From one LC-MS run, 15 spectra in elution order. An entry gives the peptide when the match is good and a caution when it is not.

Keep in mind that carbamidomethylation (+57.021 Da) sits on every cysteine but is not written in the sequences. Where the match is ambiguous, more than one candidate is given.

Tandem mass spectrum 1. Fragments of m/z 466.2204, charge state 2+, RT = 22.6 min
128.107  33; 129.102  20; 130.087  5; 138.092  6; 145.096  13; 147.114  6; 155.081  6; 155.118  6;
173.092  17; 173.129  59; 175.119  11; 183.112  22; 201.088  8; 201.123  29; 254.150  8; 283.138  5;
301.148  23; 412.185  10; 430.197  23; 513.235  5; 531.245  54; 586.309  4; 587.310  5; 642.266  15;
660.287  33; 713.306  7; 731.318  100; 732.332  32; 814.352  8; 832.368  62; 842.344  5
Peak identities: 147.114 is y1+ | 301.148 is y3+ | 430.197 is y4+ | 531.245 is y5+ | 660.287 is y6+ | 731.318 is y7+ | 832.368 is y8+ | 201.123 is b2+ | 129.102 is y1-H2O+ | 130.087 is y1-NH3+ | 412.185 is y4-H2O+ | 513.235 is y5-H2O+ | 642.266 is y6-H2O+ | 713.306 is y7-H2O+ | 814.352 is y8-H2O+ | 183.112 is b2-H2O+ | 254.150 is b3-H2O+ | 173.129 is a2+ | 145.096 is internal TA-CO | 155.081 is internal TA-H2O | 173.092 is internal TA | 201.088 is internal AE
Peptide: VTAETEN[Ammonia-loss]GK
How sure: 75%

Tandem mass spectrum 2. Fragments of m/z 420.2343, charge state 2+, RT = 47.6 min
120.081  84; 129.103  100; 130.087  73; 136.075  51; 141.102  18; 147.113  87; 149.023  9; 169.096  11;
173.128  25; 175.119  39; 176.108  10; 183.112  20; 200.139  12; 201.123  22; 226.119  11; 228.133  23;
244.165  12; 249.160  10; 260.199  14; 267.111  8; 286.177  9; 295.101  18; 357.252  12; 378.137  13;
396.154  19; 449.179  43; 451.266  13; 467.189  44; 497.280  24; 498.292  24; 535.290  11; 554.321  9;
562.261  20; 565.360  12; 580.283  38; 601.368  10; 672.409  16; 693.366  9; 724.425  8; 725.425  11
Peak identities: 147.113 is y1+ | 260.199 is y2+ | 295.101 is b2+ | 396.154 is b3+ | 467.189 is b4+ | 580.283 is b5+ | 693.366 is b6+ | 129.103 is y1-H2O+ | 130.087 is y1-NH3+ | 378.137 is b3-H2O+ | 449.179 is b4-H2O+ | 562.261 is b5-H2O+ | 267.111 is a2+ | 286.177 is internal TAL
Peptide: [Formyl]-EHTALLK
How sure: 35%
Other contenders: EHT[Formyl]ALLK, 15%

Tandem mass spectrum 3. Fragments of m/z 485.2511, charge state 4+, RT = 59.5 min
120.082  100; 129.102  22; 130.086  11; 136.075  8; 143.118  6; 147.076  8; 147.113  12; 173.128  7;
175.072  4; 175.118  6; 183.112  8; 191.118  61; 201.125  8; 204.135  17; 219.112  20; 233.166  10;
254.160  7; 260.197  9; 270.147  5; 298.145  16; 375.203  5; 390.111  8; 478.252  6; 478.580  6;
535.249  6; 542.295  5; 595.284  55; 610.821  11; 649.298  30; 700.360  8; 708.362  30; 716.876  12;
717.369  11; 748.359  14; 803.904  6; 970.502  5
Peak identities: 147.113 is y1+ | 204.135 is y2+ | 375.203 is y4+ | 700.360 is y7+ | 970.502 is y9+ | 542.295 is y10++ | 610.821 is y11++ | 716.876 is y13++ | 478.252 is y13+++ | 803.904 is y15++ | 219.112 is b2+ | 129.102 is y1-H2O+ | 130.086 is y1-NH3+ | 708.362 is y13-NH3++ | 191.118 is a2+ | 147.076 is internal SS-CO | 173.128 is internal LS-CO | 175.072 is internal SS | 183.112 is internal LS-H2O | 201.125 is internal LS | 254.160 is internal RP | 120.082 is imm F
Peptide: AFLSSPDHLNRPIN[Deamidated]GNGK
How sure: 60%
Other contenders: AFLSSPDHLNRPINGN[Deamidated]GK, 35%

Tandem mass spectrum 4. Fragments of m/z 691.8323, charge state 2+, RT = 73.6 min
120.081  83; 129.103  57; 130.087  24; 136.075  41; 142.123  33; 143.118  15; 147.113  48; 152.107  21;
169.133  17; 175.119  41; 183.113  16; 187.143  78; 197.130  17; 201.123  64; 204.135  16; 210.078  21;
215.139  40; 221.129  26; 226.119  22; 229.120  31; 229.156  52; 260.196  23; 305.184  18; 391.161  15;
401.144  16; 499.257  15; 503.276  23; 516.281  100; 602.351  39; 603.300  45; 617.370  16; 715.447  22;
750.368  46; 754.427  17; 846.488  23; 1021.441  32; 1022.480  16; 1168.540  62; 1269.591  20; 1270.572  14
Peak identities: 147.113 is y1+ | 204.135 is y2+ | 305.184 is y3+ | 516.281 is y5+ | 603.300 is y6+ | 750.368 is y7+ | 1021.441 is y10+ | 1168.540 is y11+ | 1269.591 is y12+ | 215.139 is b2+ | 129.103 is y1-H2O+ | 130.087 is y1-NH3+ | 499.257 is y5-NH3+ | 197.130 is b2-H2O+ | 187.143 is a2+ | 120.081 is imm F
Peptide: LTFD[Dehydrated]SSFSPNTGK
How sure: 75%
Other contenders: LTFDS[Dehydrated]SFSPNTGK, 5%; LTFDSS[Dehydrated]FSPNTGK, 5%

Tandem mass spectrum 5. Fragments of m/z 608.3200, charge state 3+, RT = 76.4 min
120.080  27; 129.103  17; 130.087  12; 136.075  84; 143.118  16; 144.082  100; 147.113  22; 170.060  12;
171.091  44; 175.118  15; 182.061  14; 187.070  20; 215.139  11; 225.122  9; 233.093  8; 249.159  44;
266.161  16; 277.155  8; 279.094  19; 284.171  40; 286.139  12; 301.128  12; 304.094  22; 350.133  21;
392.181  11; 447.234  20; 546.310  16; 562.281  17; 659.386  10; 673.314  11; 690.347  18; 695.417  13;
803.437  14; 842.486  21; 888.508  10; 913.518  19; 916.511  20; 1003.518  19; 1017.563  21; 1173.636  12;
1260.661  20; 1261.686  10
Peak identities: 147.113 is y1+ | 284.171 is y2+ | 447.234 is y3+ | 546.310 is y4+ | 659.386 is y5+ | 888.508 is y7+ | 1003.518 is y8+ | 1173.636 is y10+ | 1260.661 is y11+ | 277.155 is b2+ | 392.181 is b3+ | 562.281 is b5+ | 129.103 is y1-H2O+ | 130.087 is y1-NH3+ | 266.161 is y2-H2O+ | 249.159 is a2+ | 286.139 is internal DAV | 350.133 is internal YDA | 136.075 is imm Y
Peptide: IYDAVSGIDTQIVYHK via the M+1 peak
How sure: 99%
Elemental formula: C83H128N20O26
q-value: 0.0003

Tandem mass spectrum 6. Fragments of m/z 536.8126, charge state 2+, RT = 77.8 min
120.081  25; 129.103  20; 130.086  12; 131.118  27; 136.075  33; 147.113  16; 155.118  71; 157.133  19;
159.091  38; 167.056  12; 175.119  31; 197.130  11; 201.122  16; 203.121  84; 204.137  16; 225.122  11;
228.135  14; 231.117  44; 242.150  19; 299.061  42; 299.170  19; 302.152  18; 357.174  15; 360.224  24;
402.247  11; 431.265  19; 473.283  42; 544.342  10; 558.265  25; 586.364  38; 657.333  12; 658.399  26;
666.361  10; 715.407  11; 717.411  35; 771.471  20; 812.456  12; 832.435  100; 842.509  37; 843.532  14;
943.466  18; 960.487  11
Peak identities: 147.113 is y1+ | 204.137 is y2+ | 360.224 is y4+ | 431.265 is y5+ | 544.342 is y6+ | 658.399 is y7+ | 771.471 is y8+ | 842.509 is y9+ | 231.117 is b2+ | 302.152 is b3+ | 129.103 is y1-H2O+ | 130.086 is y1-NH3+ | 203.121 is a2+ | 228.135 is internal AGV | 242.150 is internal LAG | 299.170 is internal AIN
Peptide: VMAINLAGVGK
How sure: 99%
Elemental formula: C47H85N13O13S
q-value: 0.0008

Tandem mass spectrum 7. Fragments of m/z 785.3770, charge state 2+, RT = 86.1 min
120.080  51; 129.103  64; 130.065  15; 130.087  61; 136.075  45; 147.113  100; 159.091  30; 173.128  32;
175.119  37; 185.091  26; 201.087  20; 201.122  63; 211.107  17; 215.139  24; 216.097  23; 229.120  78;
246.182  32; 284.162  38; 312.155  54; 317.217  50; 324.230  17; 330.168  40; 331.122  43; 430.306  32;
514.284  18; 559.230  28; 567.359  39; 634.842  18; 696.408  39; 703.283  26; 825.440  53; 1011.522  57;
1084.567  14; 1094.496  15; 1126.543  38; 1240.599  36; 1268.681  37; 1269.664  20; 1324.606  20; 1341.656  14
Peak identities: 147.113 is y1+ | 246.182 is y2+ | 317.217 is y3+ | 430.306 is y4+ | 567.359 is y5+ | 696.408 is y6+ | 825.440 is y7+ | 1011.522 is y8+ | 1126.543 is y9+ | 1240.599 is y10+ | 1341.656 is y11+ | 229.120 is b2+ | 330.168 is b3+ | 559.230 is b5+ | 1324.606 is b11+ | 129.103 is y1-H2O+ | 130.087 is y1-NH3+ | 211.107 is b2-H2O+ | 312.155 is b3-H2O+ | 201.122 is a2+ | 215.139 is internal LT | 216.097 is internal TN | 159.091 is imm W
Peptide: [Formyl]-SLTNDWEEHLAVK
How sure: 90%
Elemental formula: C69H104N18O24
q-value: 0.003

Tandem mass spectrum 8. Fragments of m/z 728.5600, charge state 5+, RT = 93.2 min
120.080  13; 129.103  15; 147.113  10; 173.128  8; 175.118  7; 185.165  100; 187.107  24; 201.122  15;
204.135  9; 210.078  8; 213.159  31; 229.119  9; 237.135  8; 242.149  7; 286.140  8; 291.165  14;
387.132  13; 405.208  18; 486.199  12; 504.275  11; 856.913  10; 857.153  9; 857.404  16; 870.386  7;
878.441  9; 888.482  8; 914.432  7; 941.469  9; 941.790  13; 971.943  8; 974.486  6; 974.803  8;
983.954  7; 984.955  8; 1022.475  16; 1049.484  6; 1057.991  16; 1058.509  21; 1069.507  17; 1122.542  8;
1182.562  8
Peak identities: 147.113 is y1+ | 204.135 is y2+ | 291.165 is y3+ | 405.208 is y4+ | 504.275 is y5+ | 878.441 is y8+ | 856.913 is y15++ | 914.432 is y16++ | 971.943 is y17++ | 1022.475 is y18++ | 1057.991 is y19++ | 974.486 is y26+++ | 213.159 is b2+ | 129.103 is y1-H2O+ | 187.107 is y2-NH3+ | 1049.484 is y19-NH3++ | 185.165 is a2+ | 173.128 is internal TV-CO | 201.122 is internal TV | 229.119 is internal LD | 237.135 is internal VH | 242.149 is internal LQ | 286.140 is internal LDG
Peptide: VLDGMTVVHSIELQATDDHDRPLTDCTIVNSGK via the M+2 peak
How sure: 90%
Elemental formula: C152H250N44O55S2
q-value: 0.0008

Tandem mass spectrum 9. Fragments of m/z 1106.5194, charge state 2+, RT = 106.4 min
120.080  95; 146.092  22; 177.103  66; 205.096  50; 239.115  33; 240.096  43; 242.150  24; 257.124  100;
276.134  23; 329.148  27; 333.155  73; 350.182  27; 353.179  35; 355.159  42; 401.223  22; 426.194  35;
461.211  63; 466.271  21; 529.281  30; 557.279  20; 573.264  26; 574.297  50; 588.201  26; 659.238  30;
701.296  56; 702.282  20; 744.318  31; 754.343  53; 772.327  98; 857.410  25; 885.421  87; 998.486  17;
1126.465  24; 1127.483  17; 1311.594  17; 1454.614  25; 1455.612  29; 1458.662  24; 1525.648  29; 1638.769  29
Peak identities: 329.148 is y2+ | 754.343 is y6+ | 1454.614 is y12+ | 1525.648 is y13+ | 205.096 is b2+ | 333.155 is b3+ | 461.211 is b4+ | 574.297 is b5+ | 177.103 is a2+ | 242.150 is internal LAG | 355.159 is internal PEQ | 426.194 is internal PEQA | 573.264 is internal PEQAF | 120.080 is imm F | 1455.612 is y12+ iso1
Peptide: GFQQILAGDYDHLPEQAFY
How sure: 90%
Elemental formula: C103H142N24O31
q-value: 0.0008

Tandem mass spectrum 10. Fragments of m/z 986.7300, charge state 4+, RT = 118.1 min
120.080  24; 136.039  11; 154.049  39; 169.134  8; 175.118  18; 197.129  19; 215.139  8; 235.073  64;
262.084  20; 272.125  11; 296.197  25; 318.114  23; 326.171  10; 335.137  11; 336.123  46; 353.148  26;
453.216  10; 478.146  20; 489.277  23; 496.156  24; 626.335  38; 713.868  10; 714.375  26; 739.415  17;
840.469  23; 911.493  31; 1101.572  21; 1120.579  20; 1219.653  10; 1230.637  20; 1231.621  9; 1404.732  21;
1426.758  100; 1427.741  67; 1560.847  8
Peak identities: 175.118 is y1+ | 489.277 is y5+ | 626.335 is y6+ | 739.415 is y7+ | 840.469 is y8+ | 1101.572 is y10+ | 1230.637 is y11+ | 1426.758 is y13+ | 713.868 is y13++ | 235.073 is b2+ | 336.123 is b3+ | 496.156 is b4+ | 272.125 is b3-CH4SO+ | 318.114 is b3-H2O+ | 478.146 is b4-H2O+ | 169.134 is internal VP-CO | 197.129 is internal VP | 215.139 is internal LT | 262.084 is internal TC | 296.197 is internal VPV | 326.171 is internal PVE | 120.080 is imm F | 714.375 is y13++ iso1
Peptide: SM[Oxidation]TCPSTGLEEDILTHIGNVASSVPVENFTIHGGLSR via the M+2 peak
How sure: 80%
Other contenders: SM[Oxidation]TCPSTGLEEDILTHIGN[Deamidated]VASSVPVENFTIHGGLSR via the M+1 peak, 10%

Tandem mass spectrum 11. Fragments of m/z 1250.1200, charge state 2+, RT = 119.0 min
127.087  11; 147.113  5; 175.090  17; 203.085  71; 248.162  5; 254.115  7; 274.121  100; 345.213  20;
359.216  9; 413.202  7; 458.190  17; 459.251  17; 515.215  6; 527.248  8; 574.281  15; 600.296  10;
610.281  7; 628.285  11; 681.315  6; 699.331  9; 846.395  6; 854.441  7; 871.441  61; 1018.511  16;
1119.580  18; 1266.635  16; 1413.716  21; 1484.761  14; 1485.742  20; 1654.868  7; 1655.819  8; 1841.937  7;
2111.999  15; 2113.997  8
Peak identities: 147.113 is y1+ | 248.162 is y2+ | 345.213 is y3+ | 459.251 is y4+ | 574.281 is y5+ | 871.441 is y8+ | 1018.511 is y9+ | 1119.580 is y10+ | 1266.635 is y11+ | 1413.716 is y12+ | 1484.761 is y13+ | 1654.868 is y15+ | 2111.999 is y20+ | 203.085 is b2+ | 274.121 is b3+ | 854.441 is y8-NH3+ | 175.090 is a2+ | 413.202 is internal PSID | 458.190 is internal PSSGE | 527.248 is internal PSIDN
Peptide: AMALPSSGEGLAFFTFPSIDNPTK via the M+1 peak
How sure: 99%
Elemental formula: C114H172N26O35S
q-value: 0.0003

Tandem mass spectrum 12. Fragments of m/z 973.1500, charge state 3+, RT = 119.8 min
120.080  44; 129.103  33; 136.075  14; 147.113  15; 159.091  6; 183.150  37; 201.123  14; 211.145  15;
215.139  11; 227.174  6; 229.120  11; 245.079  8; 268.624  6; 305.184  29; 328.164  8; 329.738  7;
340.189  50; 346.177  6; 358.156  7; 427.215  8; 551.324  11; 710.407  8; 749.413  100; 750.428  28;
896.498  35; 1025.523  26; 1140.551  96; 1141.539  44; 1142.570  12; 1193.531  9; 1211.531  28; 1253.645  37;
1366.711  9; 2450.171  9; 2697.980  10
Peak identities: 147.113 is y1+ | 305.184 is y3+ | 551.324 is y5+ | 749.413 is y7+ | 896.498 is y8+ | 1025.523 is y9+ | 1140.551 is y10+ | 1253.645 is y11+ | 1366.711 is y12+ | 1211.531 is b11+ | 129.103 is y1-H2O+ | 201.123 is y2-NH3+ | 1193.531 is b11-H2O+ | 183.150 is internal PI-CO | 211.145 is internal PI | 227.174 is internal II | 229.120 is internal ID | 328.164 is internal FPT-H2O | 340.189 is internal PIE | 346.177 is internal FPT | 427.215 is internal SPIE | 120.080 is imm F
Peptide: IKESETFSDSSPIEIIDEFPTFVSAK via the M+1 peak
How sure: 90%
Elemental formula: C132H202N28O46
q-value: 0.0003

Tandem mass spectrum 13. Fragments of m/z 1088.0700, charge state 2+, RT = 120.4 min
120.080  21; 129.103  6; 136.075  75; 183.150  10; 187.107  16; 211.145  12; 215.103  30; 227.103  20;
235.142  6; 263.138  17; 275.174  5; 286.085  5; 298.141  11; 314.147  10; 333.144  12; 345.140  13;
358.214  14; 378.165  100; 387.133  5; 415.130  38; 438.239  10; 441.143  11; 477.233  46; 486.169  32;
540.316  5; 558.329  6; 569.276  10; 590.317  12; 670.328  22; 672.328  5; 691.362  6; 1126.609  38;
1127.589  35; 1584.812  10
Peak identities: 275.174 is y2+ | 438.239 is y3+ | 569.276 is y4+ | 670.328 is y5+ | 1126.609 is y9+ | 215.103 is b2+ | 378.165 is b3+ | 477.233 is b4+ | 590.317 is b5+ | 691.362 is b6+ | 129.103 is y1-H2O+ | 187.107 is a2+ | 183.150 is internal IP-CO | 211.145 is internal IP | 263.138 is internal VY | 345.140 is internal TDQ | 358.214 is internal PIF | 558.329 is internal PIFVT | 120.080 is imm F | 136.075 is imm Y
Peptide: DVYVITDQIPIFVTMYQK via the M+2 peak
How sure: 95%
Elemental formula: C102H157N21O29S
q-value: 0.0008

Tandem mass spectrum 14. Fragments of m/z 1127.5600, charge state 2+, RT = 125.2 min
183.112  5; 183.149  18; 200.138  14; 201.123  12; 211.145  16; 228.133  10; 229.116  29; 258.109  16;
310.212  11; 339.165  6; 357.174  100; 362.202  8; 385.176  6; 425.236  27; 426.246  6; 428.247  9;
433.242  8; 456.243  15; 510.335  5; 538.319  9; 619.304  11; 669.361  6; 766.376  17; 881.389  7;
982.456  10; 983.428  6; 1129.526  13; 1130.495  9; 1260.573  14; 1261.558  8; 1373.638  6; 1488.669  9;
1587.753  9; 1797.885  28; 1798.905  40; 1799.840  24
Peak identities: 362.202 is y3+ | 433.242 is y4+ | 619.304 is y6+ | 766.376 is y7+ | 881.389 is y8+ | 982.456 is y9+ | 1129.526 is y10+ | 1260.573 is y11+ | 1373.638 is y12+ | 1488.669 is y13+ | 1587.753 is y14+ | 1797.885 is y16+ | 229.116 is b2+ | 357.174 is b3+ | 456.243 is b4+ | 339.165 is b3-H2O+ | 201.123 is a2+ | 183.149 is internal PI-CO | 200.138 is internal QV-CO | 211.145 is internal PI | 228.133 is internal QV | 258.109 is internal EQ | 310.212 is internal VPI | 669.361 is internal PIVDIM
Peptide: VEQVPIVDIMFTDFGEASQK via the M+1 peak
How sure: 99%
Elemental formula: C101H157N23O33S
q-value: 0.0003

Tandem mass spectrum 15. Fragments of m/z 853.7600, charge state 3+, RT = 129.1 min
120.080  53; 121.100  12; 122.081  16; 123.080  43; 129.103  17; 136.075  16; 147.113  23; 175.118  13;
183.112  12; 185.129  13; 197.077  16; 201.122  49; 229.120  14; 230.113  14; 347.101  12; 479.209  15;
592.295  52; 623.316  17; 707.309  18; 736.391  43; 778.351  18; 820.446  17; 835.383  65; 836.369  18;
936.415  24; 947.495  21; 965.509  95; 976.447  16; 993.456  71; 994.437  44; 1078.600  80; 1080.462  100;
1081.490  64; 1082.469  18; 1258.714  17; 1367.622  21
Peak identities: 175.118 is y1+ | 479.209 is y4+ | 592.295 is y5+ | 707.309 is y6+ | 778.351 is y7+ | 835.383 is y8+ | 936.415 is y9+ | 993.456 is y10+ | 1080.462 is y11+ | 1367.622 is y14+ | 623.316 is b6+ | 736.391 is b7+ | 965.509 is b9+ | 1078.600 is b10+ | 947.495 is b9-H2O+ | 183.112 is internal IS-H2O | 185.129 is internal AI | 201.122 is internal IS | 229.120 is internal DL | 230.113 is internal TQ
Peptide: DVVHTAITQIISSLSGTGADLCGSR via the M+1 peak
How sure: 99%
Elemental formula: C106H180N32O39S
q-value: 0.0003

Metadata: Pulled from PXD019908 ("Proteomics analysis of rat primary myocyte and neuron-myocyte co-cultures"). Material from Rattus norvegicus was analysed. The study asks how sympathetic neurons affect cardiomyocyte network dynamics and conduction, using neonatal rat cardiomyocyte monocultures and sympathetic stellate neuron–cardiomyocyte co-cultures. Label-free proteomics compared co-cultures with myocyte monocultures. Only the co-culture runs are in this set. Sample conditions: material: neonatal cardiomyocyte and sympathetic neuron co-culture cells; treatment: co-culture with sympathetic stellate neurons. Protease for the digest: trypsin. The spectra were recorded on Q Exactive.